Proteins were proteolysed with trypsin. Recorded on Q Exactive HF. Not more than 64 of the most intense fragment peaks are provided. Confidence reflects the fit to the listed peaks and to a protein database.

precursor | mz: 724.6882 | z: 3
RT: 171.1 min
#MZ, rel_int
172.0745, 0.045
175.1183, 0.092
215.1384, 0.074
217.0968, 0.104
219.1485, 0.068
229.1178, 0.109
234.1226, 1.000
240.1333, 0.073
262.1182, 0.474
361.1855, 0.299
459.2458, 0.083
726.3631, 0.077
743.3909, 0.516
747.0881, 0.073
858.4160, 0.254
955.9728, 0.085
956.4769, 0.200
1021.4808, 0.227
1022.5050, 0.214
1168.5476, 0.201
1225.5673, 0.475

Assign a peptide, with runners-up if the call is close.
NFVELSEKGFYDGLNFHR
Confidence: confident, 99%

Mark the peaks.
175.12	y1
229.12	int. VE
234.12	a2
262.12	b2
361.19	b3
459.25	y3
726.36	y6-NH3
743.39	y6
858.42	y7
955.97	y16 2+
1021.48	y8
1168.55	y9
1225.57	y10

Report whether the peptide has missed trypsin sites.
The missed-cleavage count is 1, with no cut after K8.